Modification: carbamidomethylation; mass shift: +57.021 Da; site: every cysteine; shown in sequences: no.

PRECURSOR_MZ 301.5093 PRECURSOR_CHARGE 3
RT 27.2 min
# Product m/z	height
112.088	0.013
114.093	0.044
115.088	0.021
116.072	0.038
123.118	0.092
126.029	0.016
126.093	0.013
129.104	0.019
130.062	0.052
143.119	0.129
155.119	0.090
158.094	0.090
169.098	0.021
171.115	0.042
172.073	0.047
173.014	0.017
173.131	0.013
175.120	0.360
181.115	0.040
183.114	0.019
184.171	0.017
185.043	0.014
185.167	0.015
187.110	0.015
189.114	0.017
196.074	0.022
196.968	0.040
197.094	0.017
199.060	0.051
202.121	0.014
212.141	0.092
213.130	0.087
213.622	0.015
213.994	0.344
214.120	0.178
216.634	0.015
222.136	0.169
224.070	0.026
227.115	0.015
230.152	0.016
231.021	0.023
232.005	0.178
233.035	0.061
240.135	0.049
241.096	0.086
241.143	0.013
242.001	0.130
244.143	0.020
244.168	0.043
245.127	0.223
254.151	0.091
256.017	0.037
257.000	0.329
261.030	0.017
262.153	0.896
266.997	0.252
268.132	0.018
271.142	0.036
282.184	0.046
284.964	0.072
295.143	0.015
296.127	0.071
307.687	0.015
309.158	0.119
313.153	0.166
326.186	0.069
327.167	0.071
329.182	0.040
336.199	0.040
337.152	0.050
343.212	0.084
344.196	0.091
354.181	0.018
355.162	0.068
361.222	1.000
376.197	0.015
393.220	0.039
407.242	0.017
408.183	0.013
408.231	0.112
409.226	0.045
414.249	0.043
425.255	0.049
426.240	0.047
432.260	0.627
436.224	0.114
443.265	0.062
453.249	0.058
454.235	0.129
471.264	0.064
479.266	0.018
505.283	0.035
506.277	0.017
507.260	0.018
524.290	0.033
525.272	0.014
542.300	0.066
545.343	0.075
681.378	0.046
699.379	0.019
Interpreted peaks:
m/z 175.12: y1
m/z 262.15: y2
m/z 361.22: y3
m/z 181.12: y3++
m/z 432.26: y4
m/z 216.63: y4++
m/z 545.34: y5
m/z 214.12: b2
m/z 271.14: b3
m/z 471.26: b5
m/z 542.30: b6
m/z 158.09: y1-NH3
m/z 244.14: y2-H2O
m/z 245.13: y2-NH3
m/z 343.21: y3-H2O
m/z 344.20: y3-NH3
m/z 414.25: y4-H2O
m/z 307.69: y6-H2O++
m/z 336.20: y7-H2O++
m/z 393.22: y8-H2O++
m/z 197.09: b2-NH3
m/z 453.25: b5-H2O
m/z 454.24: b5-NH3
m/z 524.29: b6-H2O
m/z 525.27: b6-NH3
m/z 443.27: a5
m/z 143.12: int(AV-CO)
m/z 169.10: int(VS-H2O)
m/z 171.12: int(AV)
m/z 172.07: int(NG)
m/z 187.11: int(VS)
m/z 329.18: int(GSLA)
m/z 112.09: imm R-NH3
Peptide: VNGSLAVSR
Conf.: confident
Modifications: none | Share of listed intensity explained: 53% | Backbone bonds with an ion: 7 of 8 | Precursor neutral mass: 901.506 Da | Residues the ladder does not order: V1-N2

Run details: The material is from Homo sapiens. Proteins were cut into peptides with trypsin. Spectra were acquired by HCD fragmentation.